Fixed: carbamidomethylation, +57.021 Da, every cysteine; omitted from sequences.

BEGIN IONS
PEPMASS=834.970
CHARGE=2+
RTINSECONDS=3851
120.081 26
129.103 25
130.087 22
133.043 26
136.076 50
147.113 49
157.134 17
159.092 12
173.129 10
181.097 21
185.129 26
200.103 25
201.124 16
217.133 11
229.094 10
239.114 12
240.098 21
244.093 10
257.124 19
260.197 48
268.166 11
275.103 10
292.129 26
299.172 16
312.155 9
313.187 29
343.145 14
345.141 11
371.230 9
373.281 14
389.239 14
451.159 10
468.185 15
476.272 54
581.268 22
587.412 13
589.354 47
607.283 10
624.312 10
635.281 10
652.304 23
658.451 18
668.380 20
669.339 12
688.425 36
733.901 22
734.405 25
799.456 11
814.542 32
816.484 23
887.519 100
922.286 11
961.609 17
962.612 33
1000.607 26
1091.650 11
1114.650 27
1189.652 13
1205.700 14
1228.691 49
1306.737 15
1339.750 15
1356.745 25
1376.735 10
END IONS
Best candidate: LAQQNNIAQVLSELK
Posterior probability: 0.99
Monoisotopic mass: 1667.9206 Da
Explained intensity: 57%
Precursor neutral mass: 1667.925 Da
Stretches of unproven order: L1-A2
Explained peaks: 129.103 [y1-H2O], 130.087 [y1-NH3], 147.113 [y1], 157.134 [a2], 185.129 [b2], 200.103 [AQ internal], 229.094 [NN internal], 257.124 [QQ internal], 260.197 [y2], 299.172 [NIA internal], 313.187 [b3], 371.230 [y3-H2O], 389.239 [y3], 476.272 [y4], 589.354 [y5], 652.304 [b6-NH3], 669.339 [b6], 688.425 [y6], 733.901 [y13-H2O++], 734.405 [y13-H2O++ isotope], 799.456 [y7-NH3], 816.484 [y7], 887.519 [y8], 1000.607 [y9], 1114.650 [y10], 1228.691 [y11], 1356.745 [y12]
Probably co-isolated: ISCTNEFGVATLLIK/2 at m/z 833.45, with 201.124 [b2], 373.281 [y3], 587.412 [y5], 658.451 [y6], 814.542 [y8], 961.609 [y9]

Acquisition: Proteins were proteolysed with trypsin. Which fragmentation method? HCD.